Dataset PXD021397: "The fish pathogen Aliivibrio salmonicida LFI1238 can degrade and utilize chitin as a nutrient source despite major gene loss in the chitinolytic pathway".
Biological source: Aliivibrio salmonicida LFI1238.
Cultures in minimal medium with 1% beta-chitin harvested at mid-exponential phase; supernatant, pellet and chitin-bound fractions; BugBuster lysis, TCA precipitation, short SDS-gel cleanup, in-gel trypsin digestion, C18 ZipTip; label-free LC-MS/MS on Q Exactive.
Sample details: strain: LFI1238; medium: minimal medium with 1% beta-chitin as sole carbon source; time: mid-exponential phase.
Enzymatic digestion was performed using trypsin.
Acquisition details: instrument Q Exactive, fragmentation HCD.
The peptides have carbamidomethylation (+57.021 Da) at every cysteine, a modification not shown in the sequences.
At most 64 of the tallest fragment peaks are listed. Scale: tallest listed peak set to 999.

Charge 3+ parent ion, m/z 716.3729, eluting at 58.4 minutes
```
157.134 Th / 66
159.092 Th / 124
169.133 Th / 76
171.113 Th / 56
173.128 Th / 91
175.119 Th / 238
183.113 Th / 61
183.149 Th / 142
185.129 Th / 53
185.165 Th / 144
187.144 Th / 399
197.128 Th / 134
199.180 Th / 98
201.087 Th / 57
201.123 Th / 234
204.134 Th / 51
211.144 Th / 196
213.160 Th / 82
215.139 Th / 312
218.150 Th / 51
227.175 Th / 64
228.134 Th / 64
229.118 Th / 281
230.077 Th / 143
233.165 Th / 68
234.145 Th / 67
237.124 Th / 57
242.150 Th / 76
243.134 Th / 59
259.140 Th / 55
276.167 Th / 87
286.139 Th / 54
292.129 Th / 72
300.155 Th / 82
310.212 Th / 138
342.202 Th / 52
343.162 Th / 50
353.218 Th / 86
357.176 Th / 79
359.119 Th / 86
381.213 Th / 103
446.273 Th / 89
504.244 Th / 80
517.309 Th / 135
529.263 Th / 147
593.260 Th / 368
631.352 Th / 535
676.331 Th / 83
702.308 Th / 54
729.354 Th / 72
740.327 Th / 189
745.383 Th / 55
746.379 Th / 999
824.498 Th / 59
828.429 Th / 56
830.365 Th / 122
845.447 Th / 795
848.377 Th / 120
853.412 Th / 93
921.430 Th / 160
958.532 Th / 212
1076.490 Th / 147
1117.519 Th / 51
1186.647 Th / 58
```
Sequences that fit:
#1 TINDEFGAIDILVN(deam)NAGITR, 0.95
Modifications: deamidation on N14; Calculated mass: 2146.0906 Da; Precursor mass error: +2.9 ppm; Matched intensity: 69%; Organism: Aliivibrio salmonicida
Labelled peaks:
| m/z | ion |
|---|---|
| 157.134 | int. AI-28 |
| 171.113 | int. GI |
| 175.119 | y1 |
| 185.129 | int. AI |
| 185.165 | int. LV-28 |
| 187.144 | a2 |
| 197.128 | b2-18 |
| 199.180 | int. IL-28 |
| 201.123 | int. ID-28 |
| 213.160 | int. LV |
| 215.139 | b2 |
| 227.175 | int. IL |
| 228.134 | int. IN |
| 229.118 | int. ID |
| 230.077 | int. ND |
| 242.150 | int. GAI |
| 259.140 | y2-17 |
| 276.167 | y2 |
| 300.155 | int. AID |
| 342.202 | int. IDI |
| 343.162 | int. IND |
| 357.176 | int. GAID |
| 359.119 | int. NDE |
| 446.273 | y4 |
| 517.309 | y5 |
| 631.352 | y6 |
| 702.308 | b6-18 |
| 729.354 | y7-17 |
| 746.379 | y7 |
| 828.429 | y8-17 |
| 830.365 | b8-18 |
| 845.447 | y8 |
| 848.377 | b8 |
| 958.532 | y9 |
| 1076.490 | b10 |
| 1186.647 | y11 |